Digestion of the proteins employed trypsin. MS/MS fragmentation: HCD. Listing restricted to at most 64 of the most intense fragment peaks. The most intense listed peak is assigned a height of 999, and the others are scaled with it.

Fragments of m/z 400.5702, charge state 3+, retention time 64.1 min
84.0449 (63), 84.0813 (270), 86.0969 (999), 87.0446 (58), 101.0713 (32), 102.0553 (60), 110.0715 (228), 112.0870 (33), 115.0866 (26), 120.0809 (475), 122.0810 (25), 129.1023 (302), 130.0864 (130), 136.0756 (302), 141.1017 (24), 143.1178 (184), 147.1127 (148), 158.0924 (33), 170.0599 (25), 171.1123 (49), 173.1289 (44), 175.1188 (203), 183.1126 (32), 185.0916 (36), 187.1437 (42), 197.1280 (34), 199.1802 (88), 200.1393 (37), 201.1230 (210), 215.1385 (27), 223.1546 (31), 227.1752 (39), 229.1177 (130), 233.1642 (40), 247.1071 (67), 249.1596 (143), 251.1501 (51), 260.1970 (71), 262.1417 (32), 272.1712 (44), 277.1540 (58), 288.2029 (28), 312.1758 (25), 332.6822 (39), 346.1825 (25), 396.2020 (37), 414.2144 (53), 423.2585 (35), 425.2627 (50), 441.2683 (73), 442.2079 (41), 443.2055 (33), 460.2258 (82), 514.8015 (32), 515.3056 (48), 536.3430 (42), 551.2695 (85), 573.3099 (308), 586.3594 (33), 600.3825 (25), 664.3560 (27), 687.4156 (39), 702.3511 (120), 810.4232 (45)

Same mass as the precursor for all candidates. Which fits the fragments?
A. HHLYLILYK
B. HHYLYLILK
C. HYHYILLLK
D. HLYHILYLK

Select D (HLYHILYLK).

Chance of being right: 0.99
Interpreted peaks: K-17 immonium = 84.0813 | L/I immonium = 86.0969 | H immonium = 110.0715 | y1-18 = 129.1023 | y1-17 = 130.0864 | Y immonium = 136.0756 | y1 = 147.1127 | a2 = 223.1546 | b2 = 251.1501 | y2 = 260.1970 | b5(2+) = 332.6822 | b3-18 = 396.2020 | b3 = 414.2144 | y3 = 423.2585 | y4 = 536.3430 | b4 = 551.2695 | b5 = 664.3560